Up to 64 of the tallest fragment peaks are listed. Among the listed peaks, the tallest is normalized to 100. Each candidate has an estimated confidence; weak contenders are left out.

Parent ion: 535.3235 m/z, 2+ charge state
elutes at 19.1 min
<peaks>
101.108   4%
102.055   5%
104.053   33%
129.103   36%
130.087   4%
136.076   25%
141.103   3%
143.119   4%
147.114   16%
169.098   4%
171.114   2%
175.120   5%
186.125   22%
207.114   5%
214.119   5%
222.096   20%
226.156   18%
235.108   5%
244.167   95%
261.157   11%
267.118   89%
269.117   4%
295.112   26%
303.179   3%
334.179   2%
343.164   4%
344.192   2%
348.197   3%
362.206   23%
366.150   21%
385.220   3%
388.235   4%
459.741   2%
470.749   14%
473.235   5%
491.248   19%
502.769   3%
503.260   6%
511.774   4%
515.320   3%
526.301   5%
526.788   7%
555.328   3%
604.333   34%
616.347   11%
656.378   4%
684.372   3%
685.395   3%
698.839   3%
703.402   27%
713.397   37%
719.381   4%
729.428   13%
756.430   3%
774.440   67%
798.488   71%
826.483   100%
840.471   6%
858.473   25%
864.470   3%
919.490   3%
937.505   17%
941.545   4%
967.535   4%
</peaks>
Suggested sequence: GRDLLTGLPK, 99%
Error: +3.1 ppm
Bond coverage: 5 of 9
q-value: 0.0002
From protein: Cell shape-determining protein MreB (mreB, A0A8S0W1K4)
Species: Acididesulfobacillus acetoxydans
Matched peaks: 826.483 b8 | 244.167 y2 | 798.488 a8 | 713.397 b7 | 129.103 y1-H2O | 226.156 y2-H2O | 147.114 y1 | 656.378 b6 | 130.087 y1-NH3 | 101.108 K immonium | 555.328 b5 | 385.220 internal RDL | 515.320 y5 | 348.197 b7-H2O 2+
Likely also present: MYAVIETGGK [z=2] - 261.157 y3 | 295.112 b2 | 362.206 y4 | 366.150 b3 | 491.248 y5 | 604.333 y6 | 703.402 y7 | 774.440 y8 | 937.505 y9

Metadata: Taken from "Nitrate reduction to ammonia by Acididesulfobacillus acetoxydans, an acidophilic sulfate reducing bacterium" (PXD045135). Sample from Acididesulfobacillus acetoxydans. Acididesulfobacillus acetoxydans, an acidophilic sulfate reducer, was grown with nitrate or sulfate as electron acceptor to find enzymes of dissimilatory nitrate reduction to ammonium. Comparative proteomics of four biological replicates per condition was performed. Sample details: strain: DSM 29876; material: cells; medium: anoxic basal medium with glycerol and yeast extract; time: mid-exponential phase; treatment: sulfate as electron acceptor (20 mM sulfate). The protease used was trypsin. Instrument: Orbitrap Exploris 480, HCD.